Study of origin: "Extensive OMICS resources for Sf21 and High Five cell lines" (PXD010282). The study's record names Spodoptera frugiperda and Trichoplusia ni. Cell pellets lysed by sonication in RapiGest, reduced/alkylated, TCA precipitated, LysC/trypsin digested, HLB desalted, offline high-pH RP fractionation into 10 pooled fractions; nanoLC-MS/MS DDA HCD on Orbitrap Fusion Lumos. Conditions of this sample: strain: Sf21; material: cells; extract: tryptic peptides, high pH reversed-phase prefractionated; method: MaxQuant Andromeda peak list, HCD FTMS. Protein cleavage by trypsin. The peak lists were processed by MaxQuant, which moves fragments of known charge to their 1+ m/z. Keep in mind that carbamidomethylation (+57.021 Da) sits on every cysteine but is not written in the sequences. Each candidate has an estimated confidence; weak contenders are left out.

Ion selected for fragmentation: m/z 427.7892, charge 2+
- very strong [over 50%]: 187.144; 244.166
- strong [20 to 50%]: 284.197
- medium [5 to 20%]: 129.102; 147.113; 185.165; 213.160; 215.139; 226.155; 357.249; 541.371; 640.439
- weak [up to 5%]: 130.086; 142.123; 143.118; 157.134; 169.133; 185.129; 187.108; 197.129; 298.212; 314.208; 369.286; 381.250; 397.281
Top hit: TIVLALPK [confident]
PTMs: none
Formula: C41H75N9O10
Monoisotopic mass: 853.5637 Da
Error: +0.2 ppm
Matched intensity: 94%
Bond coverage: 5 of 7
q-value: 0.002
Neutral mass: 853.564 Da
Order not shown by the fragments: T1-I2, L4-A5
Fragment annotation: y1-H2O at 129.102 | y1-NH3 at 130.086 | y1 at 147.113 | internal-LA-CO at 157.134 | internal-LA at 185.129 | internal-IV-CO at 185.165 | a2 at 187.144 | b2-H2O at 197.129 | internal-IV at 213.160 | b2 at 215.139 | y2-H2O at 226.155 | y2 at 244.166 | internal-VLA at 284.197 | internal-LAL at 298.212 | b3 at 314.208 | y3 at 357.249 | internal-IVLA at 397.281 | y5 at 541.371 | y6 at 640.439